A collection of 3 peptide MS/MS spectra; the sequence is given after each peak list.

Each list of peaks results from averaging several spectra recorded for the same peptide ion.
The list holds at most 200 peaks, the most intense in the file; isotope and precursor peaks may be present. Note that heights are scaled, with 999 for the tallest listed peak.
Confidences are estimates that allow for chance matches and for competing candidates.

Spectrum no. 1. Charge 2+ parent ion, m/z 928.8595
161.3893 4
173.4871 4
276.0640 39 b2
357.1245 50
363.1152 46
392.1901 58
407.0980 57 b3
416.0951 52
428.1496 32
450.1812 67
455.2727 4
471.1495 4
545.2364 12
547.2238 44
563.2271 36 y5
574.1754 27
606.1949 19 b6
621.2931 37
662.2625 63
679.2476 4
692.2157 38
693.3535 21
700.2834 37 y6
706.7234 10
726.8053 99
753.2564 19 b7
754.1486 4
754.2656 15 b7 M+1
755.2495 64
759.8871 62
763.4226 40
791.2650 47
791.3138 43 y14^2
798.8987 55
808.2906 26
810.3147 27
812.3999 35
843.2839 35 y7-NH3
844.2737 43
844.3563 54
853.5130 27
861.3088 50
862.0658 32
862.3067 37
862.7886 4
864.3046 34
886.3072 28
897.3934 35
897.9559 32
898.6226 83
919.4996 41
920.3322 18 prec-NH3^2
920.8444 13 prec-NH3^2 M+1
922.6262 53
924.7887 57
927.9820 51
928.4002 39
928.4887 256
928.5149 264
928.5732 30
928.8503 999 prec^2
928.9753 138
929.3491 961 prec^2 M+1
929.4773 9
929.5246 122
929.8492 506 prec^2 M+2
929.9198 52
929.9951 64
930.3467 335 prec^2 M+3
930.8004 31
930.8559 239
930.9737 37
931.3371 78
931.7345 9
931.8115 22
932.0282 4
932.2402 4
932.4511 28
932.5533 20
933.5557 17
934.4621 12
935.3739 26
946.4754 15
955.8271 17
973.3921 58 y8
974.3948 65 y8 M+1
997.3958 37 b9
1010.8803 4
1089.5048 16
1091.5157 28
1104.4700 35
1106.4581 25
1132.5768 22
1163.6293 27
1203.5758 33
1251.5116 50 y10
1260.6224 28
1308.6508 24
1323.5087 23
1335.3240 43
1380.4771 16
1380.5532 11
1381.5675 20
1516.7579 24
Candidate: DC(+57.02)MAGAFMIC(+57.02)HNC(+57.02)GGR (prob. 0.99)
Share of listed intensity explained: 48% | Order taken from the database: D1-C2, A4-A6, N12-R16

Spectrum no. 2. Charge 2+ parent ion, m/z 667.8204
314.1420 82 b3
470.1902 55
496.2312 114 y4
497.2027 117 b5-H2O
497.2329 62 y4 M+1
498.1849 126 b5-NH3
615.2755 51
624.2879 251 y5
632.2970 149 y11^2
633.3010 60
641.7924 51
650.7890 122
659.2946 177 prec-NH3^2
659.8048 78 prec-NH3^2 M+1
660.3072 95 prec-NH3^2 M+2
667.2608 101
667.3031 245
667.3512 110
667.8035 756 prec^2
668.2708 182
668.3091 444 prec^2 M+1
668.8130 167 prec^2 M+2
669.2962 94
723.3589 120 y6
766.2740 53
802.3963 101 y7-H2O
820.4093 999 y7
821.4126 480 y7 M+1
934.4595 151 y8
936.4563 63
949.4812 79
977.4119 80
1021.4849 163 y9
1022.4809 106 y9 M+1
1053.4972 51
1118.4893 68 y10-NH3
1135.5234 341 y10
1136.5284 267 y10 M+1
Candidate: AQNSNPVQDFSK (prob. 0.99)
Share of listed intensity explained: 79% | Order taken from the database: D9-K12

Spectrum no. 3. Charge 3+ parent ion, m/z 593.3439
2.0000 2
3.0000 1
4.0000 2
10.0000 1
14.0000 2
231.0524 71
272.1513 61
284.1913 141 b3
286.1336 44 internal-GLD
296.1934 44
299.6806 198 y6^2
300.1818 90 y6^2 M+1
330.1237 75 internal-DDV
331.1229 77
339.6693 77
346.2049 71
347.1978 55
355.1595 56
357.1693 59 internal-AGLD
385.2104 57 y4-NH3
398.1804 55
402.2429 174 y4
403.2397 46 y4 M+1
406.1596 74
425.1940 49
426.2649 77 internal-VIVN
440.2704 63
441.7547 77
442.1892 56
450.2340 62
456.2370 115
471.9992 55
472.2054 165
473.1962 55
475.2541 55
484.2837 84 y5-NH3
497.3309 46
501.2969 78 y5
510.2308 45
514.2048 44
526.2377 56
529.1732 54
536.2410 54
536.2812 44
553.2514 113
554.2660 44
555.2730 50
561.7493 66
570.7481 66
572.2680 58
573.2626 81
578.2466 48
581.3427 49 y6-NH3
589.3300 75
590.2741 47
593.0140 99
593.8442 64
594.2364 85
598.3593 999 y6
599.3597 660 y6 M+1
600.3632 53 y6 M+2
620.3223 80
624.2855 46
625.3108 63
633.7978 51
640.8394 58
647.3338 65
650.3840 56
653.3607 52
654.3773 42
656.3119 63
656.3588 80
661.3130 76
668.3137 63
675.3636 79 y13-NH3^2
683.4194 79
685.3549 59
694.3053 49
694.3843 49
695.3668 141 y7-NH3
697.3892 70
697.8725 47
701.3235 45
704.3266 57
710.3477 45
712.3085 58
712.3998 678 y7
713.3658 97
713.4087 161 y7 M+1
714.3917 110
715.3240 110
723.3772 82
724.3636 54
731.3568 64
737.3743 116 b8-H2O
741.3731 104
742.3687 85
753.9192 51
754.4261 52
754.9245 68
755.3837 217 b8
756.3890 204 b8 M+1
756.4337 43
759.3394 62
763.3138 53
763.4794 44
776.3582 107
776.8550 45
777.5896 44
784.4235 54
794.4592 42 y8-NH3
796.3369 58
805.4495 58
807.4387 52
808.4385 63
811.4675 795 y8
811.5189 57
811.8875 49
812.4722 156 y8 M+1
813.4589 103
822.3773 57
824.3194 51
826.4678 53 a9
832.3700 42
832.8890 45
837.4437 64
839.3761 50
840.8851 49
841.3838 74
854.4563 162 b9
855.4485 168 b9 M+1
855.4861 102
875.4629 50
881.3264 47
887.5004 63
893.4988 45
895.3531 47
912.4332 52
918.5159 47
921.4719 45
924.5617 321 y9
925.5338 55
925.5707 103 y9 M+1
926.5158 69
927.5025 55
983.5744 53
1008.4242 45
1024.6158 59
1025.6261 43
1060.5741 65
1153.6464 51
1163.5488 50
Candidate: ALVAGLDDVIVNPVGLGR (prob. 0.90)
Share of listed intensity explained: 46% | Order taken from the database: A1-V3, A4-D8, G15-R18

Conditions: This one is from Zea mays. These are CID spectra.